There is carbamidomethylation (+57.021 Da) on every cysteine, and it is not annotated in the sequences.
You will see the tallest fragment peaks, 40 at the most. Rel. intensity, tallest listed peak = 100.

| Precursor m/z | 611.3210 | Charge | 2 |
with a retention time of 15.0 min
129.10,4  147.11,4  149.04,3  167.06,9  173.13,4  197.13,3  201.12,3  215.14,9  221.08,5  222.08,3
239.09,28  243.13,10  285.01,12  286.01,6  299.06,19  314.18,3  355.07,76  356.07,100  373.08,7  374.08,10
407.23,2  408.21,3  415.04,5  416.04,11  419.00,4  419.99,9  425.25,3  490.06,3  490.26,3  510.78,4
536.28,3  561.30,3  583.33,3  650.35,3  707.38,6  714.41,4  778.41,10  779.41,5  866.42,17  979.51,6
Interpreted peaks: 147.11 (y1 +K); 408.21 (y4 +SSS); 650.35 (y5 +K(gg)); 866.42 (y7 +SE); 979.51 (y8 +I); 490.26 (y8^2); 243.13 (b2 +EL); 129.10 (y1-H2O); 215.14 (a2)
Best match: ELISEK(gg)SSSK, 90%
Formula: C50H88N14O21 | Theoretical neutral mass: 1220.6248 Da | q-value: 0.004 | From protein: Sirtuin 2 (Silent mating type information regulation homolog) 2 ( cerevisiae) (A0A0F7SG63) | Order not fixed by the main ion series: E1-L2, S4-E5

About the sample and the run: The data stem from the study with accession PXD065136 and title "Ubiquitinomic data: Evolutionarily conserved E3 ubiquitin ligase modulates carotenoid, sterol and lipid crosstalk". The sample derives from Phaffia rhodozyma. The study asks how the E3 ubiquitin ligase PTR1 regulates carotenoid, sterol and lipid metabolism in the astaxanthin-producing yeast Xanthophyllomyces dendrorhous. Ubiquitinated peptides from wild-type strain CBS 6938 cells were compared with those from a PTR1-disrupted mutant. Sample details: strain: CBS 6938; genotype: wild type; material: cells; time: 12 h culture; extract: K-ε-GG ubiquitin remnant peptide enrichment. The digestion used trypsin. Acquisition: HCD on Q Exactive HF-X.